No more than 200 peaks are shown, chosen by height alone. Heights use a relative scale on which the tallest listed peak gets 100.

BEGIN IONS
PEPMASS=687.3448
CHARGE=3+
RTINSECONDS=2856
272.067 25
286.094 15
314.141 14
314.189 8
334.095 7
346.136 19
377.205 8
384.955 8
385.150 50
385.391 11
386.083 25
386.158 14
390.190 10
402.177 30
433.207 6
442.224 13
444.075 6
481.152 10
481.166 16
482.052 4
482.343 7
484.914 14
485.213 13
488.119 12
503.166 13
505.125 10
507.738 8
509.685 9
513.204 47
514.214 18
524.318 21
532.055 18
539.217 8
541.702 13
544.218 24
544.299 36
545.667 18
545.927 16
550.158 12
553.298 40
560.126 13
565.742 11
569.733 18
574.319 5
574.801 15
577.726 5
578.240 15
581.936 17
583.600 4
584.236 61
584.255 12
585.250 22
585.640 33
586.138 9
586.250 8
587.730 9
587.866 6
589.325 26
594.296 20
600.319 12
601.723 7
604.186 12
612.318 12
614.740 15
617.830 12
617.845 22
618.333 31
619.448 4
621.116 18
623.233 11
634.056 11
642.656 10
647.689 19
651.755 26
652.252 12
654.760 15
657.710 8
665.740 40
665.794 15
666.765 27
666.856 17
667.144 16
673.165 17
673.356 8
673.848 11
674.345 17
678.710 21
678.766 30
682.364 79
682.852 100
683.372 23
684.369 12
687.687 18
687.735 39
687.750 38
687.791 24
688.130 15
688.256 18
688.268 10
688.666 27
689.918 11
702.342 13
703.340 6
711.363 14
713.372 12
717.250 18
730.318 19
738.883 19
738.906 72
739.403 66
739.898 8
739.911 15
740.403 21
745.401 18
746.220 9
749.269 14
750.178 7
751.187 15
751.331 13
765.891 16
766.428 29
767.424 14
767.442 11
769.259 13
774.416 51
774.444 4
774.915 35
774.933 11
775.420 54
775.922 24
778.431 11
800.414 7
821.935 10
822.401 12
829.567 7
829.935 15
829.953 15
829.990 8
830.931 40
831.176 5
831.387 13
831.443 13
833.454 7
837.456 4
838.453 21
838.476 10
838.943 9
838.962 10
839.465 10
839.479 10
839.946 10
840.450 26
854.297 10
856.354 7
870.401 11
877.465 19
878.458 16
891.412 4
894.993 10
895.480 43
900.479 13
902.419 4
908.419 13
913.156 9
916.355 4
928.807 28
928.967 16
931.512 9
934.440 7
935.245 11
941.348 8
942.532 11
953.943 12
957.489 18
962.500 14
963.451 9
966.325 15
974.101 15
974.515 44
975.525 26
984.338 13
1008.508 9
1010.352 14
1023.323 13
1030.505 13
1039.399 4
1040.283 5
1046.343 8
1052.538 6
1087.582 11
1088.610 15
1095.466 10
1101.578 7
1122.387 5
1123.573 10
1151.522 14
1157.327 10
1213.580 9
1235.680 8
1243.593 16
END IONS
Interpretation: (pyro)-EC(cam)LQALEFLHANQVIHR
Confidence: moderate
Precursor neutral mass: 2059.013 Da
Peak identities: {"272.067": "b2", "314.141": "int ANQ", "385.150": "b3", "402.177": "int C(cam)LQ", "442.224": "int QALE", "485.213": "a4", "513.204": "b4", "524.318": "y4", "544.299": "y9²⁺", "584.255": "b5", "617.845": "y10²⁺", "673.356": "y11-H2O²⁺", "673.848": "y11-NH3²⁺", "674.345": "y11-NH3²⁺+i", "682.364": "y11²⁺", "738.906": "y12²⁺", "739.403": "y12²⁺+i", "739.911": "y12²⁺+2i", "766.428": "y6", "774.416": "y13²⁺", "774.915": "y13²⁺+i", "775.420": "y13²⁺+2i", "775.922": "y13²⁺+3i", "829.935": "y14-NH3²⁺", "837.456": "y7", "838.453": "y14²⁺", "838.962": "y14²⁺+i", "839.465": "y14²⁺+2i", "894.993": "y15²⁺", "957.489": "y8-NH3", "974.515": "y8", "975.525": "y8+i"}

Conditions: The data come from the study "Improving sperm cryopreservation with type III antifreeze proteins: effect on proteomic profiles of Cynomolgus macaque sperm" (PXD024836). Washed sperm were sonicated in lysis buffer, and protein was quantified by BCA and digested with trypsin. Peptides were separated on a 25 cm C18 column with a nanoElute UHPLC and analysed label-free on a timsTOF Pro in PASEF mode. Sample conditions: organism: Macaca fascicularis; material: sperm. Enzyme used for proteolysis: trypsin. The instrument was timsTOF Pro.